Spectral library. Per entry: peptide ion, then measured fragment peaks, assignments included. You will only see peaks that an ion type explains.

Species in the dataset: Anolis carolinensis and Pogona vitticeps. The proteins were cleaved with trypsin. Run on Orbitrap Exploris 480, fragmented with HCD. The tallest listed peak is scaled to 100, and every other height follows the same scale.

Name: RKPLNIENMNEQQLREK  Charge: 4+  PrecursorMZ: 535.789
BEGIN PEAKS
129.103: 38 y1-H2O
130.087: 12 y1-NH3
147.114: 18 y1
218.097: 14 int. NM-CO
226.083: 17 int. EN-H2O
244.094: 26 int. EN
246.091: 16 int. NM
285.204: 14 b2
296.683: 56 b5-NH3++
353.225: 27 b6-NH3++
361.740: 19 b6++
392.722: 22 y6-NH3++
426.261: 21 b7++
432.262: 33 y3
465.753: 12 y7++
466.259: 14 y7++ isotope
467.349: 13 a4
474.770: 34 b8-NH3++
483.281: 75 b8++
495.345: 33 b4
522.778: 23 y8++
531.283: 14 p-H2O++++
531.533: 34 p-NH3++++
531.784: 38 p-NH3++++ isotope
545.344: 56 y4
548.802: 34 b9++
588.299: 36 y9++
592.362: 35 b5-NH3
597.309: 12 b10-NH3++
609.387: 42 b5
636.813: 17 y10-NH3++
645.320: 70 y10++
670.348: 26 b11++
673.403: 76 y5
700.835: 30 y11-H2O++
701.333: 45 y11-NH3++
709.843: 100 y11++
766.388: 39 y12++
784.432: 26 y6-NH3
801.461: 47 y6
851.514: 12 b7
913.479: 15 y7-NH3
930.505: 27 y7
1044.555: 20 y8
END PEAKS
Conf.: almost certain, 99%

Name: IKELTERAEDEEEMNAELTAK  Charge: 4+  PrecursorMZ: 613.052
BEGIN PEAKS
129.103: 99 y1-H2O
130.087: 7 y1-NH3
147.113: 17 y1
186.088: 8 int. NA
215.140: 7 int. LT
218.151: 26 y2
241.083: 10 int. EE-H2O
242.187: 25 b2
245.078: 6 int. ED
246.091: 9 int. MN
259.093: 7 int. EE
315.130: 6 int. NAE
319.199: 35 y3
371.232: 16 b3
414.273: 6 y4-H2O
432.283: 47 y4
439.228: 8 y8++
535.799: 7 b9++
543.318: 9 y5-H2O
561.326: 47 y5
593.310: 38 b10++
632.362: 60 y6
648.825: 12 b11-H2O++
657.832: 67 b11++
713.344: 16 b12-H2O++
722.353: 89 b12++
729.379: 24 y7-NH3
746.406: 100 y7
777.873: 19 b13-H2O++
786.875: 100 b13++
852.397: 12 b14++
860.419: 14 y8-NH3
877.449: 25 y8
989.462: 7 y9-NH3
1006.490: 6 y9
1070.586: 7 b9
1443.697: 6 b12
1572.750: 6 b13
END PEAKS
Conf.: almost certain, 99%